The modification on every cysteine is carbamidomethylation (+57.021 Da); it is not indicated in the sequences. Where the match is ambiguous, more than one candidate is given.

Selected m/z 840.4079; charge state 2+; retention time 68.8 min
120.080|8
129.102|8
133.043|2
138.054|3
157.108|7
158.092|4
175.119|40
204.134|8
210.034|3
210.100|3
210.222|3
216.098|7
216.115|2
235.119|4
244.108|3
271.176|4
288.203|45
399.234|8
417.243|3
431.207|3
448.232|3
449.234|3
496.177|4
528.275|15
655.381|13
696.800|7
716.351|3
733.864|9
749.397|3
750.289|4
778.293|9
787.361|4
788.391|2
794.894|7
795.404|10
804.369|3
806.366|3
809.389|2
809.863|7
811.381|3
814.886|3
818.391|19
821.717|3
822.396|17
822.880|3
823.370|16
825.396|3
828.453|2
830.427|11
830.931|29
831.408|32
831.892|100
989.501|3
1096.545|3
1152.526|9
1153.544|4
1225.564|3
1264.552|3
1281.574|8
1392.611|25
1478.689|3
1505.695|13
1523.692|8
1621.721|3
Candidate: RLEESTATTCNEIR
Posterior probability: 99%
Molecular formula: C66H114N22O27S | Monoisotopic mass: 1678.7944 Da | Bond coverage: 8 of 13
Assigned peaks: [(133.043, "imm(C(cam))"), (157.108, "y1-H2O"), (158.092, "y1-NH3"), (175.119, "y1"), (271.176, "y2-NH3"), (288.203, "y2"), (399.234, "b3"), (417.243, "y3"), (528.275, "b4"), (696.800, "b12(2+)"), (716.351, "b6"), (831.408, "precursor-H2O(2+)"), (831.892, "precursor-NH3(2+)"), (989.501, "b9"), (1152.526, "y10"), (1264.552, "y11-NH3"), (1281.574, "y11"), (1392.611, "b12"), (1505.695, "b13"), (1523.692, "y13")]

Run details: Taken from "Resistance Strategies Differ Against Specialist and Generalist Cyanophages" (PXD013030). Conditions of this sample: organism: Synechococcus; treatment: cyanophage infection. Protein digestion was performed with trypsin. MS2 spectra: HCD, acquired on Q Exactive.